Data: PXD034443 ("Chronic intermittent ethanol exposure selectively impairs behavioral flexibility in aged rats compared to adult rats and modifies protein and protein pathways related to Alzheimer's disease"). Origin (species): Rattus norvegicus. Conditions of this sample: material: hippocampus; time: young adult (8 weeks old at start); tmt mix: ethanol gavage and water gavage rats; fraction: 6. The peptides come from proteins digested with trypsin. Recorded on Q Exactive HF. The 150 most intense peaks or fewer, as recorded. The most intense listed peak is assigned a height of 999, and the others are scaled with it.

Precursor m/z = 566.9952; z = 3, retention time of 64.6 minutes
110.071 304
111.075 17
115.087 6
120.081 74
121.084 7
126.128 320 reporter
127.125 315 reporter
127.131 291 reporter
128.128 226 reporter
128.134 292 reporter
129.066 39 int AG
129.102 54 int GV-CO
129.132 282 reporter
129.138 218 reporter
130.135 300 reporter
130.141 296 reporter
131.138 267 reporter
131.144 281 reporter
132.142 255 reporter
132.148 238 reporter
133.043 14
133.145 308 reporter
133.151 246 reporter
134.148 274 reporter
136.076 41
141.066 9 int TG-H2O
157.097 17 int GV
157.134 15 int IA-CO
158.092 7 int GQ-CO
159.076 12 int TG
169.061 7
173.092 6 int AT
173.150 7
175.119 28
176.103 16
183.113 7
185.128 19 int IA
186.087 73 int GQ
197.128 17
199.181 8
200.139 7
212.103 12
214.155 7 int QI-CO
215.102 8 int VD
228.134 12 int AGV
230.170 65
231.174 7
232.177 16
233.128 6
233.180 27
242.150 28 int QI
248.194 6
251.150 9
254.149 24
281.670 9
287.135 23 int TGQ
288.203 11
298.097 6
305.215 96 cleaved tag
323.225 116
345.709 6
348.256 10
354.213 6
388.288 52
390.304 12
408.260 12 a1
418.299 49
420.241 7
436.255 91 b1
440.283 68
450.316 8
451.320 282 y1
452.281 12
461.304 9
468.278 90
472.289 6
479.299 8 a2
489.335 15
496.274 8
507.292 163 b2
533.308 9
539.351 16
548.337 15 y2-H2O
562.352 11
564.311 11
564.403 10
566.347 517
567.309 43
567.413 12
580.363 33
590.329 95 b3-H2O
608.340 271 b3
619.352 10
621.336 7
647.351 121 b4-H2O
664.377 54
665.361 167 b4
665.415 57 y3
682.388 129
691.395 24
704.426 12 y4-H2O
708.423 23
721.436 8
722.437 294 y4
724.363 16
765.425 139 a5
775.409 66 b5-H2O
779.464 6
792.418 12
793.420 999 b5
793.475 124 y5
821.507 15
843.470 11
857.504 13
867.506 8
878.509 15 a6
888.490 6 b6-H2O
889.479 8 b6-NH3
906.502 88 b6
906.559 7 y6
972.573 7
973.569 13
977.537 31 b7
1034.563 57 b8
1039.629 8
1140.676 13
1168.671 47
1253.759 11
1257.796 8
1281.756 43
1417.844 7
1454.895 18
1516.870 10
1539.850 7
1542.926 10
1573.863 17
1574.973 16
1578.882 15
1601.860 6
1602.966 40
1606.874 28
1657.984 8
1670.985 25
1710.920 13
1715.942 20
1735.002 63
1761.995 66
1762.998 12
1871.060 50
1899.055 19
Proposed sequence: [TMTpro]-MATGQIAGVDK[TMTpro], probability 99%
Mods: a TMTpro tag on the N-terminus and a TMTpro tag on K11
Formula: C61[13C]14H129N15[15N]4O22S
Calculated monoisotopic mass: 1697.9631 Da
Precursor error: +0.4 ppm
Bond coverage: 9 of 10
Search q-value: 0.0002
Organism: Rattus norvegicus